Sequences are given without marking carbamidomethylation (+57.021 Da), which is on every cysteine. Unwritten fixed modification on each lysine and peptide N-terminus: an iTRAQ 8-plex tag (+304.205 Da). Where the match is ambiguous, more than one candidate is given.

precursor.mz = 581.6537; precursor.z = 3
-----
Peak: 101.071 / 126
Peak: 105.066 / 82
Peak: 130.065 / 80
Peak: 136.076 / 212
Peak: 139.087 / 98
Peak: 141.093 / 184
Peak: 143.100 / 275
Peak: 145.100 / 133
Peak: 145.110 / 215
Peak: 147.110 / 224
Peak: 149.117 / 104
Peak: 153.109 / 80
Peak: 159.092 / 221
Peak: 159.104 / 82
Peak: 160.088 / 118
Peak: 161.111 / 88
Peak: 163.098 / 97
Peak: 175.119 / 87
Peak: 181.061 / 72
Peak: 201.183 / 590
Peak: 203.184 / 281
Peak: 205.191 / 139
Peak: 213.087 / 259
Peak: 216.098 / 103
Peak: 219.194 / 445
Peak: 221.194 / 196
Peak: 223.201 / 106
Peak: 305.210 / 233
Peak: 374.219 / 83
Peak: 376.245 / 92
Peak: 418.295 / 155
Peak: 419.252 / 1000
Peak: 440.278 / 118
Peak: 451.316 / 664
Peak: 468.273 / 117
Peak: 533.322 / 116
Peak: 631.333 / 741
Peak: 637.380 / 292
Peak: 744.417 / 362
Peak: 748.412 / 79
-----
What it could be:
1) NPDLFSQGEK (0.99)
Mods: only the fixed ones
Chemical formula: C63[13C]14H123N19[15N]2O24
Monoisotopic mass: 1741.9460 Da
Cleavages seen: 5 of 9
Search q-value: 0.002
Measured neutral mass: 1741.939 Da
Assignments:
-----
Peak: 101.071 / 126 <immonium Q>
Peak: 105.066 / 82 <none>
Peak: 130.065 / 80 <none>
Peak: 136.076 / 212 <none>
Peak: 139.087 / 98 <none>
Peak: 141.093 / 184 <none>
Peak: 143.100 / 275 <none>
Peak: 145.100 / 133 <none>
Peak: 145.110 / 215 <none>
Peak: 147.110 / 224 <none>
Peak: 149.117 / 104 <none>
Peak: 153.109 / 80 <none>
Peak: 159.092 / 221 <none>
Peak: 159.104 / 82 <none>
Peak: 160.088 / 118 <none>
Peak: 161.111 / 88 <none>
Peak: 163.098 / 97 <none>
Peak: 175.119 / 87 <none>
Peak: 181.061 / 72 <none>
Peak: 201.183 / 590 <none>
Peak: 203.184 / 281 <none>
Peak: 205.191 / 139 <none>
Peak: 213.087 / 259 <none>
Peak: 216.098 / 103 <none>
Peak: 219.194 / 445 <none>
Peak: 221.194 / 196 <none>
Peak: 223.201 / 106 <none>
Peak: 305.210 / 233 <cleaved tag>
Peak: 374.219 / 83 <y4-H2O++>
Peak: 376.245 / 92 <none>
Peak: 418.295 / 155 <none>
Peak: 419.252 / 1000 <b1>
Peak: 440.278 / 118 <none>
Peak: 451.316 / 664 <y1>
Peak: 468.273 / 117 <none>
Peak: 533.322 / 116 <none>
Peak: 631.333 / 741 <b3>
Peak: 637.380 / 292 <y3>
Peak: 744.417 / 362 <b4>
Peak: 748.412 / 79 <y4-NH3>
-----

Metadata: Species sampled: Microcystis aeruginosa. Peptides were generated by digestion with trypsin. The instrument in this experiment was Q Exactive HF; ions were fragmented by HCD.